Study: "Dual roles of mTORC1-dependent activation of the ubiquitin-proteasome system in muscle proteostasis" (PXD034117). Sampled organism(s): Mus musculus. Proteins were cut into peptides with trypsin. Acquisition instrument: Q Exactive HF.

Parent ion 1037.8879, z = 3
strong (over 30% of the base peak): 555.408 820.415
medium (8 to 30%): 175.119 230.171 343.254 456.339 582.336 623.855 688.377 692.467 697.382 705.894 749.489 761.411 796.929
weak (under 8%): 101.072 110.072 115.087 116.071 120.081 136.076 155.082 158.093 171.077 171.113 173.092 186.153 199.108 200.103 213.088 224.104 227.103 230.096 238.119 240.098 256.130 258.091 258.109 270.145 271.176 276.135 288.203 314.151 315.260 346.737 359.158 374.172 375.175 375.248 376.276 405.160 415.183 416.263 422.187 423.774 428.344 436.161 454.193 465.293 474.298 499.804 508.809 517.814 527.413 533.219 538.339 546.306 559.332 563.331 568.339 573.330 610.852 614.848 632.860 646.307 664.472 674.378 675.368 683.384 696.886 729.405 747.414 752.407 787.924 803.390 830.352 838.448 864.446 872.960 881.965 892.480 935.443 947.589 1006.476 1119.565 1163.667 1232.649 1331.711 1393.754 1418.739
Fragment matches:
ion	m/z
immonium Q	101.072
immonium H	110.072
immonium F	120.081
GP internal	155.082
y1-NH3	158.093
PT-CO internal	171.113
AT internal	173.092
y1	175.119
PT internal	199.108
QA internal	200.103
DP internal	213.088
PC[+57.0215]-CO internal	230.096
intact tag	230.171
GPT-H2O internal	238.119
EQ-H2O internal	240.098
GPT internal	256.130
PC[+57.0215] internal	258.091
EQ internal	258.109
y2-NH3	271.176
FQ internal	276.135
y2	288.203
a1	315.260
b1	343.254
b4++	346.737
TEQ internal	359.158
b5++	375.248
PC[+57.0215]F internal	405.160
PTSE internal	415.183
y3	416.263
b6++	423.774
a2	428.344
b2	456.339
b7-H2O++	465.293
b7++	474.298
b8-H2O++	508.809
b8++	517.814
a3	527.413
PC[+57.0215]FQ internal	533.219
y4-NH3	546.306
b3	555.408
y4	563.331
b9-H2O++	573.330
b9++	582.336
b10-H2O++	623.855
b10++	632.860
PC[+57.0215]FQL internal	646.307
a4	664.472
b11-H2O++	688.377
b4	692.467
b11++	697.382
b5	749.489
b12-H2O++	752.407
b12++	761.411
b13-H2O++	787.924
b13++	796.929
y6-NH3	803.390
y6	820.415
b14-H2O++	838.448
b15-H2O++	881.965
y7	935.443
b7	947.589
y8	1006.476
y9	1119.565
b9	1163.667
y10	1232.649
y11	1331.711
b11	1393.754
y12	1418.739
Shortlist:
1. [+229.1629]-LLVHGPTSETEQATSVLLADPC[+57.0215]FQLR (confidence 99%)
Theoretical neutral mass: 3110.6273 Da
Error: +4.7 ppm
Bond coverage: 24 of 25
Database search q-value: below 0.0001
Protein match: E3 ubiquitin-protein ligase RNF123 (Rnf123, Q5XPI3)
Organism: Mus musculus
Order taken from the database: P21-C22